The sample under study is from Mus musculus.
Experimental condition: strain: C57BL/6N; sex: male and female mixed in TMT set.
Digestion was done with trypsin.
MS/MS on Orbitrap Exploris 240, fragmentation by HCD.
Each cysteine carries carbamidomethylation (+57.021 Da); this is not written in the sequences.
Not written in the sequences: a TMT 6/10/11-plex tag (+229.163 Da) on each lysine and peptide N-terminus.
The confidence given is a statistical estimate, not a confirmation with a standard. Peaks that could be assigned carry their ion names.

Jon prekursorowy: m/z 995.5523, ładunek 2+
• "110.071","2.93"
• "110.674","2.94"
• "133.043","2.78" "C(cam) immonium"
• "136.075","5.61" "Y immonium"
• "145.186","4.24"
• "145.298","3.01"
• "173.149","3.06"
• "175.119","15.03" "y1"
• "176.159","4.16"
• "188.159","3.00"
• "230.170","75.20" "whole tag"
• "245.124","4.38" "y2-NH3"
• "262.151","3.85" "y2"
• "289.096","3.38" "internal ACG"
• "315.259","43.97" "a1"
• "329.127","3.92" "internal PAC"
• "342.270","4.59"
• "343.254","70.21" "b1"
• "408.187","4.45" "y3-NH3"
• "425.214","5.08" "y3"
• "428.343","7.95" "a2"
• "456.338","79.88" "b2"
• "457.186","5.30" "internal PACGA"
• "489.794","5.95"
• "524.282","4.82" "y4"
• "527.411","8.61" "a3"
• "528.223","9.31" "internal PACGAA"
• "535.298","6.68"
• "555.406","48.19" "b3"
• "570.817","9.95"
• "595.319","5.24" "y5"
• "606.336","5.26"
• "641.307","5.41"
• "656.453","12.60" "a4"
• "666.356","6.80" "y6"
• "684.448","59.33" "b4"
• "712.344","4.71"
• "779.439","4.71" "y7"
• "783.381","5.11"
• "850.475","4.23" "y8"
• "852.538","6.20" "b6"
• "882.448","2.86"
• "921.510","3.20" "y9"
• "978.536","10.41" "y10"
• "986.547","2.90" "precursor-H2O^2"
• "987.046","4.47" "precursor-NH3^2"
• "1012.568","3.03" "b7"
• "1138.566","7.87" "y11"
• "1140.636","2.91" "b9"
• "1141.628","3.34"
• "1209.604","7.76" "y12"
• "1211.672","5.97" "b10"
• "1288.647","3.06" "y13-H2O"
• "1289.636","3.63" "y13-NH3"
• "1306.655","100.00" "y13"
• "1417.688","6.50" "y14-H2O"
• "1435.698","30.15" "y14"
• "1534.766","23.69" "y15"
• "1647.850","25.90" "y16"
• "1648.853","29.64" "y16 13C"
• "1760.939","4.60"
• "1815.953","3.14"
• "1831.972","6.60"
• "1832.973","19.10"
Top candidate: ILVEPACGAALAAVYSR [high]
Modified residues: only the fixed ones; Chemical formula: C86[13C]4H149N22[15N]O25S; Intensity explained: 87%; Bond coverage: 16 of 16; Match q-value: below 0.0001; Source protein: L-serine dehydratase/L-threonine deaminase (Sds, Q8VBT2); Position in protein: 264-280; Organism: Mus musculus